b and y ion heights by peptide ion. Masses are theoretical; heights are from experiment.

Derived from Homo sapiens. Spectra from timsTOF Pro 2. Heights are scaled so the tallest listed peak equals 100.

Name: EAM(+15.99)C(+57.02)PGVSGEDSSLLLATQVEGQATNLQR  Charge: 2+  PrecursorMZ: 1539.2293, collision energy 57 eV
702.389	72	y6
761.296	58	b7
830.448	43	y7
848.328	59	b8
887.469	36	y8
1016.512	49	y9
1115.580	56	y10
1236.451	82	b12
1344.687	100	y12
1415.724	66	y13

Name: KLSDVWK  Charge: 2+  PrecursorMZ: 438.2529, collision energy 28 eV
333.192	78	y2
432.261	40	y3
444.245	31	b4
543.314	47	b5
547.287	100	y4
634.320	69	y5
747.404	55	y6

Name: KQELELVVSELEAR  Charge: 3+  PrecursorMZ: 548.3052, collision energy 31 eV
352.682	33	y6++
371.211	34	b6++
375.199	40	y3
488.283	37	y4
499.287	18	b4
513.795	38	b9++
617.325	10	y5
628.330	50	b5
704.357	100	y6
741.414	42	b6
803.426	59	y7
840.483	42	b7
902.494	19	y8
939.551	32	b8
1155.626	11	b10

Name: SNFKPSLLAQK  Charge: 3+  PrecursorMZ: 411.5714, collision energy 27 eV
202.082	41	b2
275.171	35	y2
346.208	100	y3
442.782	44	y8++
444.253	40	b8++
459.293	21	y4
477.246	30	b4
572.377	33	y5
659.409	46	y6
661.330	30	b6
756.461	85	y7
774.414	25	b7
884.556	40	y8
887.499	29	b8

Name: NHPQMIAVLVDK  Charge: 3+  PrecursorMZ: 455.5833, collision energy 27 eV
252.109	43	b2
262.140	36	y2
349.162	31	b3
361.208	22	y3
474.292	45	y4
477.220	100	b4
573.361	35	y5
608.261	81	b5
644.398	69	y6
721.345	25	b6
757.482	32	y7
792.382	43	b7
888.522	5	y8
891.451	14	b8

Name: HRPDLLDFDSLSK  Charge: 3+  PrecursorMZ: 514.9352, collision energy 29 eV
310.169	97	b5++
406.195	100	y7++
434.261	71	y4
506.247	95	b4
549.288	79	y5
619.331	59	b5
696.356	68	y6
811.383	74	y7
924.467	40	y8

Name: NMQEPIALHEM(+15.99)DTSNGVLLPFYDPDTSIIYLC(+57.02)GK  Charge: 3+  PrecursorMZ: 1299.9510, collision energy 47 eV
640.312	100	y5
894.929	75	y15++
897.450	56	b8
942.417	75	b17++
998.959	73	b18++
1055.501	75	b19++
1259.093	77	b22++
1316.607	68	b23++
1381.667	40	y12

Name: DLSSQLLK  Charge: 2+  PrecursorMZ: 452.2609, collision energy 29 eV
260.197	74	y2
316.150	73	b3
501.340	67	y4
531.241	59	b5
588.372	57	y5
644.325	94	b6
675.404	92	y6
757.409	100	b7

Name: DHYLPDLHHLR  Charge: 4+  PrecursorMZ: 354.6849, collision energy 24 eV
281.664	90	y4++
395.720	65	y6++
416.156	48	b3
425.262	100	y3
562.321	25	y4
675.405	20	y5
790.432	29	y6

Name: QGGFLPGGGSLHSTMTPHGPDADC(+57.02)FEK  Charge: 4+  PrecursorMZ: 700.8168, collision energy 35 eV
349.644	89	y5++
390.177	18	b4
423.224	92	y3
491.203	69	y8++
503.261	59	b5
583.254	47	y4
588.243	89	y10++
600.314	47	b6
636.769	99	y11++
657.336	49	b7
687.293	55	y12++
698.281	41	y5
752.813	50	y13++
769.319	58	y6
803.337	21	y14++
846.853	47	y15++
884.345	38	y7
915.383	100	y16++
971.495	30	b11
971.925	69	y17++
1015.441	75	y18++
1038.420	67	y9
1072.462	52	y20++
1109.503	26	b23++
1149.499	50	y22++
1175.479	66	y10
1272.531	40	y11

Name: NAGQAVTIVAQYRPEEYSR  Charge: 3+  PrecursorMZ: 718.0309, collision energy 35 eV
371.167	24	b4
425.214	24	y3
442.204	2	b5
541.273	23	b6
550.262	23	y8++
554.257	16	y4
614.291	21	y9++
642.321	17	b7
649.810	27	y10++
699.344	15	y11++
755.405	14	b8
755.886	17	y12++
780.352	17	y6
806.410	100	y13++
855.944	68	y14++
891.463	25	y15++
955.492	20	y16++
984.003	35	y17++
1019.521	20	y18++
1099.517	12	y8

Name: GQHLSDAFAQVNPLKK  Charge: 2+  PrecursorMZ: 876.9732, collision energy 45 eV
436.230	89	b4
485.345	70	y4
599.388	43	y5
709.326	54	b7
856.395	65	b8
897.552	75	y8
1055.490	41	b10
1154.559	70	b11
1317.716	56	y12
1430.800	100	y13
1478.739	67	b14